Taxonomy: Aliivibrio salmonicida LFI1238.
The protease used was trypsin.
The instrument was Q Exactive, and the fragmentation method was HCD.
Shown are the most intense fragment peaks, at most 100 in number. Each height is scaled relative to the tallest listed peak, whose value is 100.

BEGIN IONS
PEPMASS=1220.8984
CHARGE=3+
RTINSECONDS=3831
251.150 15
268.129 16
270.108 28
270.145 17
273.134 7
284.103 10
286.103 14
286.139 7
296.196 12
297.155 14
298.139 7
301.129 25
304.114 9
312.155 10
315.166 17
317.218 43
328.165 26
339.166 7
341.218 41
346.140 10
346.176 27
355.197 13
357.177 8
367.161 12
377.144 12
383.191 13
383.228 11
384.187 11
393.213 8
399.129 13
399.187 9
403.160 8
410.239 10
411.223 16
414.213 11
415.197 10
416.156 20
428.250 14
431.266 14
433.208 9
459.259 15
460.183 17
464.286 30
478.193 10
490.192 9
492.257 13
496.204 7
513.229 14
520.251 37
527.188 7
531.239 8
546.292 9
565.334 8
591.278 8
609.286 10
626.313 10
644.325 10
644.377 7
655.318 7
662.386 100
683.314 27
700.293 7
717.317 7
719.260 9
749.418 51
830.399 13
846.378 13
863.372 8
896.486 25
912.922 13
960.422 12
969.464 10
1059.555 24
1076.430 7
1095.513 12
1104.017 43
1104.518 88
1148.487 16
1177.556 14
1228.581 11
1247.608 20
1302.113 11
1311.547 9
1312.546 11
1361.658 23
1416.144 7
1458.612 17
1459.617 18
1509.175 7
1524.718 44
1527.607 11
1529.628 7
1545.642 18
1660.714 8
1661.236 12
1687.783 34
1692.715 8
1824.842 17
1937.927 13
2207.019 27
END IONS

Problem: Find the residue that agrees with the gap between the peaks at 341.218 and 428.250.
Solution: The gap amounts to 87.032; the matching residue is serine (S) at residue mass 87.032.

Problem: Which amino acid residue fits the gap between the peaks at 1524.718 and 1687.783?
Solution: The step is 163.065; tyrosine (Y) has residue mass 163.063 and matches it.

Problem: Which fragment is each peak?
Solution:
317.218	y3 +IGK
464.286	y4 +F
565.334	y5 +T
662.386	y6 +P
749.418	y7 +S
896.486	y8 +F
1059.555	y9 +Y
1247.608	y11 +GM
1361.658	y12 +N
1524.718	y13 +Y
1687.783	y14 +Y
1824.842	y15 +H
912.922	y15²⁺
1937.927	y16 +I
969.464	y16²⁺
2207.019	y19 +PGD
1104.017	y19²⁺
1177.556	y20²⁺ +F
1416.144	y24²⁺
1509.175	y25²⁺ +W
341.218	b3 +LNI
428.250	b4 +S
644.325	b6 +SE
830.399	b7 +W
644.377	y6-H2O
410.239	b4-H2O
411.223	b4-NH3
626.313	b6-H2O
251.150	IH internal
270.108	PGD internal
273.134	WN-CO internal
286.103	SSE-H2O internal
286.139	GDI internal
297.155	NIS-H2O internal
301.129	WN internal
304.114	SSE internal
315.166	NIS internal
328.165	TFP-H2O internal
346.176	TFP internal
377.144	NDF internal
383.191	PGDI internal
403.160	SEW internal
414.213	IHY internal
416.156	WND internal
433.208	FSPT internal
459.259	PTFI internal
478.193	NDFT internal
490.192	SSEW internal
520.251	PGDIH internal
683.314	PGDIHY internal
1104.518	y19²⁺+i

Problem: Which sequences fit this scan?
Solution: LNISSEWNDFTFPGDIHYYNGMYFSPTFIGK
Conf.: near certain, 99%

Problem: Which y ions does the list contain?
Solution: y3, y4, y5, y6, y7, y8, y9, y11, y12, y13, y14, y15, y16, y19, y20, y24 and y25.

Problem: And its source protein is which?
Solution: Exported protein, putative phage protein (VSAL_I1922, B6EGM7), residues 480 to 510.

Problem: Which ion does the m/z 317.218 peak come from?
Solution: m/z 317.218 is assigned as y3, that is, the last 3 residues (IGK), charge 1+.